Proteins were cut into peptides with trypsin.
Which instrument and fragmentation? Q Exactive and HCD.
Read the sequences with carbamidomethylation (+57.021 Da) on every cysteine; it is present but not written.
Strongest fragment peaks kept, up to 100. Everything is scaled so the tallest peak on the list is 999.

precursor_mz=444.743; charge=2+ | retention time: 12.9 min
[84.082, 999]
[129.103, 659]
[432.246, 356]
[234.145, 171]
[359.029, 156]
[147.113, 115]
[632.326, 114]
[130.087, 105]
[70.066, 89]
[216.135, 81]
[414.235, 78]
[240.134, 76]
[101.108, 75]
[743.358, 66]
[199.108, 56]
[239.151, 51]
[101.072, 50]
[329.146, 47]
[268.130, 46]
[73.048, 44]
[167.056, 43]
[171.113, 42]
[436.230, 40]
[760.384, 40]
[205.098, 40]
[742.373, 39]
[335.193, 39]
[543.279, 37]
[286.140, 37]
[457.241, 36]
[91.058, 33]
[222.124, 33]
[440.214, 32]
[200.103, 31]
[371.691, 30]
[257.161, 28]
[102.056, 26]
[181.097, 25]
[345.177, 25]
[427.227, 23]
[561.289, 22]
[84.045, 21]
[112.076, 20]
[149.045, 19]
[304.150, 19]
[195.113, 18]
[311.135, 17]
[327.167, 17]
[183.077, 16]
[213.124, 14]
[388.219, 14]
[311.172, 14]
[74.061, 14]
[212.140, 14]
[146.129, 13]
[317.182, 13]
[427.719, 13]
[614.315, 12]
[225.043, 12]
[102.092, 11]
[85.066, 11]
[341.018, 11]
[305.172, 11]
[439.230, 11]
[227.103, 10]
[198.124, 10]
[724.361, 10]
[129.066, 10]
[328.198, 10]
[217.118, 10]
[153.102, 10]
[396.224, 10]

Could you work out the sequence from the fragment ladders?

The precursor is at m/z 444.743, its charge is 2+, and its neutral mass is 887.471 Da.

Beginning at water plus a proton (19.018), read the y ions from the C-terminus:
y1 147.113: +128.095 = K
y2 234.145: +87.032 = S
y3 335.193: +101.048 = T
y4 432.246: +97.053 = P
y5 561.289: +129.043 = E
y6 632.326: +71.037 = A
y7 760.384: +128.058 = Q
Taking the last y ion from MH+ leaves 128.09 = K

Beginning at a proton (1.007), read the b ions from the N-terminus:
b2 257.161: +256.154 = a gap that fits K + Q (order open)
b3 328.198: +71.037 = A
b4 457.241: +129.043 = E
b 742.373: +285.132 = a gap that fits E + R, or V + W (order open)
Final b -> MH+ less water: 128.10 = K

The sequence assigned to this spectrum is KQAEPTSK, and its computed mass is 887.471 Da.

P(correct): 99%
What each peak is:
70.07 immonium P
74.06 immonium T
84.05 immonium E-H2O
84.08 immonium K-NH3
101.07 immonium Q
101.11 a1
102.06 immonium E
129.10 y1-H2O
130.09 y1-NH3
147.11 y1
216.14 y2-H2O
217.12 y2-NH3
234.15 y2
239.15 b2-H2O
240.13 b2-NH3
257.16 b2
268.13 int. PTS-H2O
286.14 int. PTS
311.14 int. QAE-H2O
311.17 b3-NH3
317.18 y3-H2O
328.20 b3
329.15 int. QAE
335.19 y3
371.69 b7++
414.24 y4-H2O
432.25 y4
436.23 prec-NH3++
439.23 b4-H2O
440.21 b4-NH3
457.24 b4
543.28 y5-H2O
561.29 y5
614.32 y6-H2O
632.33 y6
724.36 b7-H2O
742.37 b7
743.36 y7-NH3
760.38 y7